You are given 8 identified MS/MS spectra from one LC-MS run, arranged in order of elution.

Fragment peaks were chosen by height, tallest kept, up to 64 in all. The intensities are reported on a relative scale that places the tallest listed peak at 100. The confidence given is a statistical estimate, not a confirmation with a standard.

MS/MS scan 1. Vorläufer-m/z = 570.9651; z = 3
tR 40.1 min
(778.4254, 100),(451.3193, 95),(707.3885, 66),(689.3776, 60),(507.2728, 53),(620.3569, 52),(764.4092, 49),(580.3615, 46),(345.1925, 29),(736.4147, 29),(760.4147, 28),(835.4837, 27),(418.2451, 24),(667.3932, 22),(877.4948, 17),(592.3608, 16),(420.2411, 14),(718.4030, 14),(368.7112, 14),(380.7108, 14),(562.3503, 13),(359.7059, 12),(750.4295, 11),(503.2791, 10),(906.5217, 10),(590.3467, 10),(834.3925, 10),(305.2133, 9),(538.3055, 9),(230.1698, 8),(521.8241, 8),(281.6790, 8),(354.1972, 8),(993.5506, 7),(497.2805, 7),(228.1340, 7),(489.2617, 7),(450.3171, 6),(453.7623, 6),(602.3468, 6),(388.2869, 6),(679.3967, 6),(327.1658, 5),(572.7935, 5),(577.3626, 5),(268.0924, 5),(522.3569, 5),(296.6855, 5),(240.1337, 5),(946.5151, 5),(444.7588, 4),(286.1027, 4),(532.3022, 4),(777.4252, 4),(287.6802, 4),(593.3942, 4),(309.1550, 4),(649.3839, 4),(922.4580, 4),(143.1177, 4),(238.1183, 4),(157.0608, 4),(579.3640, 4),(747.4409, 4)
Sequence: [TMTpro]-DSISAVS[Phospho]SEK[TMTpro]
P(correct): 0.98
Other contenders: none close
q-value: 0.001 | Species: Homo sapiens
Ion assignments: 281.68 [y2-H2O++], 305.21 [whole tag], 368.71 [y4-H3PO4++], 418.25 [y5-H3PO4++], 420.24 [b1], 451.32 [y1], 453.76 [y6-H3PO4++], 489.26 [b2-H2O], 497.28 [y7-H3PO4++], 507.27 [b2], 538.31 [precursor-H3PO4+++], 562.35 [y2-H2O], 580.36 [y2], 592.36 [a3], 602.35 [b3-H2O], 620.36 [b3], 649.38 [y3-H2O], 667.39 [y3], 679.40 [a4], 689.38 [b4-H2O], 707.39 [b4], 736.41 [y4-H3PO4], 750.43 [a5], 760.41 [b5-H2O], 778.43 [b5], 834.39 [y4], 835.48 [y5-H3PO4], 877.49 [b6], 906.52 [y6-H3PO4], 946.52 [b7-H3PO4], 993.55 [y7-H3PO4]

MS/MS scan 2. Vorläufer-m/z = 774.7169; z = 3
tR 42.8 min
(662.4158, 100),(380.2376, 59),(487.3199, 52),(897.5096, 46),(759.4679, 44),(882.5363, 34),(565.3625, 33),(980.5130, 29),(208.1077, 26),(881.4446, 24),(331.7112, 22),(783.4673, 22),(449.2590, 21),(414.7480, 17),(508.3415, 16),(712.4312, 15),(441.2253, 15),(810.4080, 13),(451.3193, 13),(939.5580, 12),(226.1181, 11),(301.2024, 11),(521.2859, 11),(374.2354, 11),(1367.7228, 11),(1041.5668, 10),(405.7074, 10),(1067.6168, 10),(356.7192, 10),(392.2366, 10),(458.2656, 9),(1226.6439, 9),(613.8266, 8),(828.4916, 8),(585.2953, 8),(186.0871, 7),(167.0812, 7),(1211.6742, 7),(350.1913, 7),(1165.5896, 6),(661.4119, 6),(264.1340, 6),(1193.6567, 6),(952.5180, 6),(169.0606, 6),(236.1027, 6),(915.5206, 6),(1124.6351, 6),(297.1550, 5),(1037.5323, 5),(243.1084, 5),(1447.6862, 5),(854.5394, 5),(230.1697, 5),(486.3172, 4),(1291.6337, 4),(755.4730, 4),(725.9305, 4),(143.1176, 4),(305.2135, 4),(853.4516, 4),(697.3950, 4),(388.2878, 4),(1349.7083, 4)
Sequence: [TMTpro]-S[Phospho]LPQAVGQGSSS[Phospho]PPGGK[TMTpro]
P(correct): 0.98
Other contenders: none close
Species: Homo sapiens
Ion assignments: 186.09 [internal GQ], 226.12 [internal PQ], 243.11 [internal GQG], 297.16 [internal PQA], 305.21 [whole tag], 331.71 [y4++], 380.24 [y5++], 414.75 [y6-H3PO4++], 451.32 [y1], 458.27 [y7-H3PO4++], 487.32 [b2-H3PO4], 508.34 [y2], 565.36 [y3], 585.30 [b2], 662.42 [y4], 712.43 [b4-H3PO4], 759.47 [y5], 783.47 [b5-H3PO4], 810.41 [b4], 828.49 [y6-H3PO4], 853.45 [a5], 881.44 [b5], 882.54 [b6-H3PO4], 915.52 [y7-H3PO4], 939.56 [b7-H3PO4], 952.52 [a6], 980.51 [b6], 1037.53 [b7], 1067.62 [b8-H3PO4], 1124.64 [b9-H3PO4], 1165.59 [b8], 1211.67 [b10-H3PO4], 1291.63 [b10-H2O]

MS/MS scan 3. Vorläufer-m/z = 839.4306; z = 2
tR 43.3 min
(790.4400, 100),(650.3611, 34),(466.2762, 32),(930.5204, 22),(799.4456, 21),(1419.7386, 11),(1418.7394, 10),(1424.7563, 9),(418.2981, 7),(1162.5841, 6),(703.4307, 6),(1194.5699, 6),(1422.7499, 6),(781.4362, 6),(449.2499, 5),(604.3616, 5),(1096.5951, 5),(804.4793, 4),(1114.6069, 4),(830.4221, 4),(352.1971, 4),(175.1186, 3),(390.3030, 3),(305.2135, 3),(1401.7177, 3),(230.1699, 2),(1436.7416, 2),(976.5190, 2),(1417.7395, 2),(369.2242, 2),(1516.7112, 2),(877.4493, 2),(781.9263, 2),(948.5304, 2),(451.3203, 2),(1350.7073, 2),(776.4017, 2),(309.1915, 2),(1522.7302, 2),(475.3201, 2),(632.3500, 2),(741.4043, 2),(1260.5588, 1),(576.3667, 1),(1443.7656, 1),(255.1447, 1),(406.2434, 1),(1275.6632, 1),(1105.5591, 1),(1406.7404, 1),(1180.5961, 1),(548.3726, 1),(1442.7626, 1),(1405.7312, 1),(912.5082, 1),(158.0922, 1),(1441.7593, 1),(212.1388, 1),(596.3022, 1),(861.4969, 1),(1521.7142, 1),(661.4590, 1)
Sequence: [TMTpro]-LGEVTGS[Phospho]PSPPPR
P(correct): 0.90
Other contenders: [TMTpro]-LGEVTGSPS[Phospho]PPPR, 0.10
Localization is not certain.
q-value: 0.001
Ion assignments (first sequence): 158.09 [y1-NH3], 175.12 [y1], 255.14 [y2-NH3], 305.21 [whole tag], 352.20 [y3-NH3], 369.22 [y3], 390.30 [a1], 418.30 [b1], 449.25 [y4-NH3], 466.28 [y4], 475.32 [b2], 576.37 [a3], 604.36 [b3], 632.35 [y6-H2O], 650.36 [y6], 703.43 [b4], 776.40 [y8-H3PO4], 790.44 [precursor-H3PO4++], 804.48 [b5], 830.42 [precursor-H2O++], 861.50 [b6], 877.45 [y9-H3PO4], 930.52 [b7-H3PO4], 976.52 [y10-H3PO4], 1105.56 [y11-H3PO4], 1114.61 [b9-H3PO4], 1162.58 [y12-H3PO4], 1194.57 [b9-H2O], 1260.56 [y12]

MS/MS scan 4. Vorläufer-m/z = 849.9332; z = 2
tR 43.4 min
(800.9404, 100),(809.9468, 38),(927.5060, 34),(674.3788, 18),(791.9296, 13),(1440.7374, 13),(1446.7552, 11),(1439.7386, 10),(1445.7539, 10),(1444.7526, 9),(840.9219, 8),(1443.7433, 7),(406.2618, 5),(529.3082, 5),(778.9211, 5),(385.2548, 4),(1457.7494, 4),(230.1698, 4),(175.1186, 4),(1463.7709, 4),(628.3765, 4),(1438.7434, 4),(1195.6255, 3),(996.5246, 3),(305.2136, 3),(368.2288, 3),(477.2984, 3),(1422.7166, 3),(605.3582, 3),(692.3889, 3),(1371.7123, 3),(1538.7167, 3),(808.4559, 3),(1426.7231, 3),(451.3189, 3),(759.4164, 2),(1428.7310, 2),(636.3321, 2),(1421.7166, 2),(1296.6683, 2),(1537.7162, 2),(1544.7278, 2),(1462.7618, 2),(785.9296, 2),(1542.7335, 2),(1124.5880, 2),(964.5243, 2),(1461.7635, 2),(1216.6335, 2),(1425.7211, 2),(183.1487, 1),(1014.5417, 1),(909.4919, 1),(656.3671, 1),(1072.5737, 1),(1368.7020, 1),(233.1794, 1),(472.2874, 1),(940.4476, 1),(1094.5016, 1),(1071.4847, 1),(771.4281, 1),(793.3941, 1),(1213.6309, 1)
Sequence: [TMTpro]-TAQS[Phospho]PAMVGSPIR
P(correct): 0.99
Other contenders: none close
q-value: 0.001 | Species: Homo sapiens
Ion assignments: 175.12 [y1], 305.21 [whole tag], 368.23 [y3-NH3], 385.25 [y3], 406.26 [b1], 472.29 [y4], 477.30 [b2], 529.31 [y5], 605.36 [b3], 628.38 [y6], 674.38 [b4-H3PO4], 759.42 [y7], 771.43 [b5-H3PO4], 800.94 [precursor-H3PO4++], 840.92 [precursor-H2O++], 909.49 [y9-H2O], 927.51 [y9], 940.45 [b6], 996.52 [y10-H3PO4], 1071.48 [b7], 1072.57 [b8-H3PO4], 1094.50 [y10], 1124.59 [y11-H3PO4], 1195.63 [y12-H3PO4], 1216.63 [b10-H3PO4]

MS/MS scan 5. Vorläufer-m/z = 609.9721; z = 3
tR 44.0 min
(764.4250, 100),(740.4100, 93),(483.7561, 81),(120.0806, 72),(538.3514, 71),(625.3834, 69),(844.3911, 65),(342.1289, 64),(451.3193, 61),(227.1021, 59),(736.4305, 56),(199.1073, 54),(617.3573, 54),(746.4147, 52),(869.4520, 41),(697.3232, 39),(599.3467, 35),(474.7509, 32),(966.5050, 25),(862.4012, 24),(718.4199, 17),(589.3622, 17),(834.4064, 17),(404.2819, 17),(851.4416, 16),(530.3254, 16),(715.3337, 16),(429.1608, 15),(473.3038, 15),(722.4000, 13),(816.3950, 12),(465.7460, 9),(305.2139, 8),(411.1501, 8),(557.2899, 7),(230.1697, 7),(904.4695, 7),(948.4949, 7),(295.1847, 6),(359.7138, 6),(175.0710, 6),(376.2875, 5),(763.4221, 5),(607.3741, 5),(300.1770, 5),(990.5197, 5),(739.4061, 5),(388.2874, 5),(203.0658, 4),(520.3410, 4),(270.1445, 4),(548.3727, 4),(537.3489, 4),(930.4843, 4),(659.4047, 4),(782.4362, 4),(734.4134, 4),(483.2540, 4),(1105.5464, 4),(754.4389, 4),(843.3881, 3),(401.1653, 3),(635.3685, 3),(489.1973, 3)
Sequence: [TMTpro]-VS[Phospho]GSFPEDSSK[TMTpro]
P(correct): 0.99
Other contenders: none close
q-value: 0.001 | Species: Homo sapiens
Ion assignments: 120.08 [imm(F)], 175.07 [internal SS], 199.11 [internal PE-CO], 203.07 [internal DS], 227.10 [internal PE], 305.21 [whole tag], 342.13 [internal PED], 376.29 [a1], 404.28 [b1], 429.16 [internal PEDS], 451.32 [y1], 473.30 [b2-H3PO4], 474.75 [y6-H2O++], 483.76 [y6++], 489.20 [internal FPED], 520.34 [y2-H2O], 530.33 [b3-H3PO4], 538.35 [y2], 557.29 [y7++], 607.37 [y3-H2O], 617.36 [b4-H3PO4], 625.38 [y3], 697.32 [b4-H2O], 715.33 [b4], 722.40 [y4-H2O], 740.41 [y4], 764.43 [b5-H3PO4], 834.41 [a5], 844.39 [b5-H2O], 851.44 [y5-H2O], 862.40 [b5], 869.45 [y5], 948.49 [y6-H2O], 966.51 [y6], 990.52 [b7-H3PO4], 1105.55 [b8-H3PO4]

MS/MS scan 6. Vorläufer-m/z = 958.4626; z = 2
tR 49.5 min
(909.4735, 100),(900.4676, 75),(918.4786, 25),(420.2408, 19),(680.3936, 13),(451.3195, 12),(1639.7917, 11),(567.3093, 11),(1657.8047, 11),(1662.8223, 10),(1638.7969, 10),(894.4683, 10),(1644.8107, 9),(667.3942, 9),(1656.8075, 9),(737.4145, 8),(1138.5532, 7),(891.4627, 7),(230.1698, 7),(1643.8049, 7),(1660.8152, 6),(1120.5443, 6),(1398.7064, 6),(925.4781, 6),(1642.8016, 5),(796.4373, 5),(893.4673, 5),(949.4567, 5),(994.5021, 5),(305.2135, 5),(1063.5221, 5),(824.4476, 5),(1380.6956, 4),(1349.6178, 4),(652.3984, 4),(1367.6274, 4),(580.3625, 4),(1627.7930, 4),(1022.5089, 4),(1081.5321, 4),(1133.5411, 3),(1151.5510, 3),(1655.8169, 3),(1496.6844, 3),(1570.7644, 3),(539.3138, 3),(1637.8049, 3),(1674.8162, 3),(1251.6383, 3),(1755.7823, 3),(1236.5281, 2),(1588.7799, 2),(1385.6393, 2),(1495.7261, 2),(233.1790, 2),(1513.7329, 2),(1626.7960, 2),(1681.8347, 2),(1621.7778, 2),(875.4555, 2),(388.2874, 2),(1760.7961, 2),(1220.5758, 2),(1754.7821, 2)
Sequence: [TMTpro]-DFLGSS[Phospho]EESEK[TMTpro]
P(correct): 0.99
Other contenders: none close
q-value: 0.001 | Species: Homo sapiens
Ion assignments: 305.21 [whole tag], 420.24 [b1], 451.32 [y1], 539.31 [a2], 567.31 [b2], 580.36 [y2], 652.40 [a3], 667.39 [y3], 680.39 [b3], 737.41 [b4], 796.44 [y4], 824.45 [b5], 893.47 [b6-H3PO4], 909.47 [precursor-H3PO4++], 925.48 [y5], 949.46 [precursor-H2O++], 994.50 [y6-H3PO4], 1022.51 [b7-H3PO4], 1081.53 [y7-H3PO4], 1138.55 [y8-H3PO4], 1151.55 [b8-H3PO4], 1236.53 [y8], 1251.64 [y9-H3PO4], 1349.62 [y9], 1367.63 [b10-H3PO4], 1398.71 [y10-H3PO4], 1496.68 [y10]

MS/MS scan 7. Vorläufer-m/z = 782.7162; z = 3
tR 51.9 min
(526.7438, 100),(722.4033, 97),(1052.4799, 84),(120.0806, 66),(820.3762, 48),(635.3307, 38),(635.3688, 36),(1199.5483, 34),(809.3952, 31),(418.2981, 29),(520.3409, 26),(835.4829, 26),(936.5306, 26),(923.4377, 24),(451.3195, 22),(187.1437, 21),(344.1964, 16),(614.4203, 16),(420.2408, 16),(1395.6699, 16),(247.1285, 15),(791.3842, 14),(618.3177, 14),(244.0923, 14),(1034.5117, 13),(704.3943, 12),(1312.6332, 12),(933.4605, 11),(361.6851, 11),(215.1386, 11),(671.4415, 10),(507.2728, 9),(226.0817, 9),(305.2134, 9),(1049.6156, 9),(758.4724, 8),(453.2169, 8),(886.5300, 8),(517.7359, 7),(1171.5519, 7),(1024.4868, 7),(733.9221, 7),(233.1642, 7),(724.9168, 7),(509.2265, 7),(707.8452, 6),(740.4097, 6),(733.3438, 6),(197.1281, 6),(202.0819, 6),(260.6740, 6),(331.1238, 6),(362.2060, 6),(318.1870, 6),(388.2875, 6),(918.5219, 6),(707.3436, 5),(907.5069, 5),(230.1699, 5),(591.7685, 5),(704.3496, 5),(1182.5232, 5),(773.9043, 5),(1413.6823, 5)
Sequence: [TMTpro]-DSQSSNEFLTISDS[Phospho]K[TMTpro]
P(correct): 0.99
Other contenders: none close
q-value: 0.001 | Species: Homo sapiens
Ion assignments: 120.08 [imm(F)], 187.14 [internal LT-CO], 197.13 [internal LT-H2O], 202.08 [internal SN], 215.14 [internal LT], 226.08 [internal NE-H2O], 244.09 [internal NE], 260.67 [y2-H3PO4++], 305.21 [whole tag], 318.19 [y3-H3PO4++], 331.12 [internal SNE], 344.20 [internal FLT-H2O], 362.21 [internal FLT], 420.24 [b1], 451.32 [y1], 507.27 [b2], 520.34 [y2-H3PO4], 618.32 [y2], 635.33 [b3], 635.37 [y3-H3PO4], 704.35 [b4-H2O], 722.40 [y4-H3PO4], 733.34 [y3], 791.38 [b5-H2O], 809.40 [b5], 820.38 [y4], 835.48 [y5-H3PO4], 923.44 [b6], 933.46 [y5], 936.53 [y6-H3PO4], 1024.49 [a7], 1034.51 [y6], 1049.62 [y7-H3PO4], 1052.48 [b7], 1171.55 [a8], 1182.52 [b8-NH3], 1199.55 [b8], 1312.63 [b9], 1395.67 [b10-H2O], 1413.68 [b10]

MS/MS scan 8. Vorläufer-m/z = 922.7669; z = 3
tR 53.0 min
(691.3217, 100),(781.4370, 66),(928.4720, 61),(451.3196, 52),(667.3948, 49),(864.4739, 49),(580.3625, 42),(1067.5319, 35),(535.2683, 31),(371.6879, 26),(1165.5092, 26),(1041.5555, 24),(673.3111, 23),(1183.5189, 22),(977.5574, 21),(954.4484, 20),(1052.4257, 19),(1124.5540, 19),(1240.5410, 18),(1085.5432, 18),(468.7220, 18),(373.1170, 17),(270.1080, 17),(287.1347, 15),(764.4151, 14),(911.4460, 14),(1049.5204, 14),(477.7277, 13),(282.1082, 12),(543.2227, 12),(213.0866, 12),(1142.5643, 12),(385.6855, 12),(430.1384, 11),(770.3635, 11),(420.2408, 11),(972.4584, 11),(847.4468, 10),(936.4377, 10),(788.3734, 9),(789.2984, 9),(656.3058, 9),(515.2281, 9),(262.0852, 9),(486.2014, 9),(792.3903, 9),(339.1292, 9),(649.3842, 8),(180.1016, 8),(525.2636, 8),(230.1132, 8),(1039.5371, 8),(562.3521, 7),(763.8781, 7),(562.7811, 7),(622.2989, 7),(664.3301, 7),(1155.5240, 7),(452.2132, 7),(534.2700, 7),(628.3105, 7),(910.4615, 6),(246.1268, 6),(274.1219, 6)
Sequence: [TMTpro]-DDSS[Phospho]PPSLGPDC[Carbamidomethyl]LIM[Oxidation]NSEK[TMTpro]
P(correct): 0.98
Other contenders: none close
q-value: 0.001 | Species: Homo sapiens
Ion assignments: 213.09 [internal PD], 246.13 [internal C[Carbamidomethyl]L-CO], 262.09 [internal M[Oxidation]N], 270.11 [internal GPD], 274.12 [internal C[Carbamidomethyl]L], 373.12 [internal PDC[Carbamidomethyl]], 420.24 [b1], 430.14 [internal GPDC[Carbamidomethyl]], 451.32 [y1], 486.20 [internal PDC[Carbamidomethyl]L], 535.27 [b2], 562.35 [y2-H2O], 580.36 [y2], 622.30 [b3], 649.38 [y3-H2O], 667.39 [y3], 691.32 [b4-H3PO4], 763.88 [y10++], 764.42 [y4-NH3], 781.44 [y4], 788.37 [b5-H3PO4], 789.30 [b4], 792.39 [y11++], 864.47 [y5-CH4SO], 910.46 [y5-H2O], 911.45 [y5-NH3], 928.47 [y5], 972.46 [b7-H3PO4], 977.56 [y6-CH4SO], 1041.56 [y6], 1052.43 [b7-H2O], 1067.53 [y17-H3PO4++], 1085.54 [b8-H3PO4], 1142.56 [b9-H3PO4], 1155.52 [a8], 1165.51 [b8-H2O], 1183.52 [b8], 1240.54 [b9]

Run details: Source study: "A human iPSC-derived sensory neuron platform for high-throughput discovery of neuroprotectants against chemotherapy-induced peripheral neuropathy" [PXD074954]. The sample was sourced from Homo sapiens. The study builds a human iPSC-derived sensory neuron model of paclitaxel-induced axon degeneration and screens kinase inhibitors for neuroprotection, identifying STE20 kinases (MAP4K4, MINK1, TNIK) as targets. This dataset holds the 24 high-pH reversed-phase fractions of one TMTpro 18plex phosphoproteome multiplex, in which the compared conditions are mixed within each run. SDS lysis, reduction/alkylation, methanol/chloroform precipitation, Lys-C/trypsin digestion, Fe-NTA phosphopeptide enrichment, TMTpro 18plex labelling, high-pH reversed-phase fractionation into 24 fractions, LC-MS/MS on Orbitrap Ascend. Conditions of this sample: run type: fraction series; extract: Fe-NTA phosphopeptide enrichment; fraction: 4. Digestion: trypsin. Acquisition details: instrument Orbitrap Ascend, fragmentation HCD.